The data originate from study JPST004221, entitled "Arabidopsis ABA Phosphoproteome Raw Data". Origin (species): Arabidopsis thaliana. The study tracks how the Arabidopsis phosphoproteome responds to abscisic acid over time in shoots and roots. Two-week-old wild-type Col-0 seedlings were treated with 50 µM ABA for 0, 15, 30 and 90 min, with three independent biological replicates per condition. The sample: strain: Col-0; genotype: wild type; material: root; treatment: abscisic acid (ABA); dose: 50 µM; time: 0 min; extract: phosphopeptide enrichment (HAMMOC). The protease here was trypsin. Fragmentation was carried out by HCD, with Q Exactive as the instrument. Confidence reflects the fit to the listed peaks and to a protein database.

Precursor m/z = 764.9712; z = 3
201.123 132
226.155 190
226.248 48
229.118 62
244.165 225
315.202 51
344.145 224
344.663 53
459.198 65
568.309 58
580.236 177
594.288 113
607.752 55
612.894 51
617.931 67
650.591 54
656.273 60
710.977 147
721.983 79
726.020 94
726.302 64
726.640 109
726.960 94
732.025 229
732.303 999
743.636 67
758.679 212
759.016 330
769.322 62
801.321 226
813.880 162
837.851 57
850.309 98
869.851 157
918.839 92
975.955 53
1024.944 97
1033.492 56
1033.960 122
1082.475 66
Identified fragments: precursor-H3PO4³⁺ 732.303 | y18-H3PO4²⁺ 801.321 | b3 344.145 | y19-H3PO4²⁺ 869.851 | a2 201.123 | b5 594.288 | y18²⁺ 850.309 | y19²⁺ 918.839 | precursor-CH4SO³⁺ 743.636 | y8²⁺ 459.198 | b2 229.118 | y13-H3PO4²⁺ 607.752 | y20³⁺ 650.591 | y5²⁺ 344.663
Top hit: DIDIHGGSGEGGGGS[Phospho]GGDHQM[Oxidation]TR, probable / DIDIHGGS[Phospho]GEGGGGSGGDHQM[Oxidation]TR, outside chance
Mods: phosphorylation on S15 and oxidation on M21
Share of listed intensity explained: 45%
Cleavages seen: 6 of 22
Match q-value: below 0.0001
Species: Arabidopsis thaliana
Precursor neutral mass: 2291.892 Da
Order taken from the database: D1-I2, G6-S15, G16-D18, H19-R23